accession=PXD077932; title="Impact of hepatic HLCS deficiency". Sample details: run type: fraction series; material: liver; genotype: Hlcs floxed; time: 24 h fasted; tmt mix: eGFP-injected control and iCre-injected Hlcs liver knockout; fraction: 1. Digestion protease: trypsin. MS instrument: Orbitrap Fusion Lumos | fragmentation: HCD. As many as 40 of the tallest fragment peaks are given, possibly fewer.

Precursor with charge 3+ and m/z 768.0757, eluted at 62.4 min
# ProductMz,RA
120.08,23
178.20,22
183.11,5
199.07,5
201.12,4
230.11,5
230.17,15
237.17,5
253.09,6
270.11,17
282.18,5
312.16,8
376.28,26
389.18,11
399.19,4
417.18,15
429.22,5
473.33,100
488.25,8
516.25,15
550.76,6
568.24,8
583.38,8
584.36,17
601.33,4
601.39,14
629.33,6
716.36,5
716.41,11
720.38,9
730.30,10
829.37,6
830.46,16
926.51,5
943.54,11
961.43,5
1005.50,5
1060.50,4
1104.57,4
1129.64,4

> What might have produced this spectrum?
ESLSQPGDFVLSVLNDQPK(tmt), 0.99

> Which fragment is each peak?
120.08: Imm-F; 183.11: int(SL-H2O); 199.07: b2-H2O; 201.12: int(SL); 230.17: whole tag; 237.17: y2^2; 270.11: int(PGD); 312.16: b3-H2O; 376.28: y1; 399.19: b4-H2O; 417.18: int(PGDF); 473.33: y2; 516.25: int(PGDFV); 583.38: y3-H2O; 584.36: y3-NH3; 601.39: y3; 629.33: int(PGDFVL); 716.41: y4; 830.46: y5; 926.51: y6-NH3; 943.54: y6; 961.43: b9; 1060.50: b10; 1129.64: y8

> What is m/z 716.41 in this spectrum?
m/z 716.41 is assigned as y4, that is, the last 4 residues (DQPK), charge 1+.

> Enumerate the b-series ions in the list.
b9 and b10.

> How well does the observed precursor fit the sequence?
Computed m/z 768.0758, giving -0.1 ppm error.